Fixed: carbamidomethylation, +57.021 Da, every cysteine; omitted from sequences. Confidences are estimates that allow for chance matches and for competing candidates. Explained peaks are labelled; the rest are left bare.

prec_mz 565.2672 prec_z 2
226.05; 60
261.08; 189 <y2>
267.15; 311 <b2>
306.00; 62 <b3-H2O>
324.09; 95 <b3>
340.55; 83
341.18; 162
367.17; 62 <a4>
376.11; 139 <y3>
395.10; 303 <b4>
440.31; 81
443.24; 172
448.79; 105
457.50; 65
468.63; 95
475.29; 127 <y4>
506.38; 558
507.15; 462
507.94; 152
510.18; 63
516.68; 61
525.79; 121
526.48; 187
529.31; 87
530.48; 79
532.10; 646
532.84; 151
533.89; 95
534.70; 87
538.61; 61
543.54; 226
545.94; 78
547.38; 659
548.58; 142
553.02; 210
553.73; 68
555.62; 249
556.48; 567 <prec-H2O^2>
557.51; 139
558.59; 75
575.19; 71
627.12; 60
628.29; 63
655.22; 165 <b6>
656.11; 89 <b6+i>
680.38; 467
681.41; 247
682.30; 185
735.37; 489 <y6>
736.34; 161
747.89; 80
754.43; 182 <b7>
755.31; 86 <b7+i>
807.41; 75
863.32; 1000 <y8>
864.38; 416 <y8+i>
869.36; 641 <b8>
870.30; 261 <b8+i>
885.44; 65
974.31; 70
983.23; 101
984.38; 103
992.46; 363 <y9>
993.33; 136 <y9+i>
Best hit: HEGAPYVDNK [very strong]
PTMs: none | Monoisotopic mass: 1128.5200 Da | Precursor error: -0.1 ppm | Bond coverage: 7 of 9 | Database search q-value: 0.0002 | Protein's organism: Ceratopteris richardii

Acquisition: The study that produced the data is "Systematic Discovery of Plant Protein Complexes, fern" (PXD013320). Sample source (organism): Ceratopteris richardii. Recorded for this sample: run type: fraction series; material: frond extract; extract: native extract, size exclusion chromatography. Digestion was done with trypsin. Measurements were performed with Orbitrap Fusion as the instrument. The fragment scans are low resolution (about ±0.5 m/z).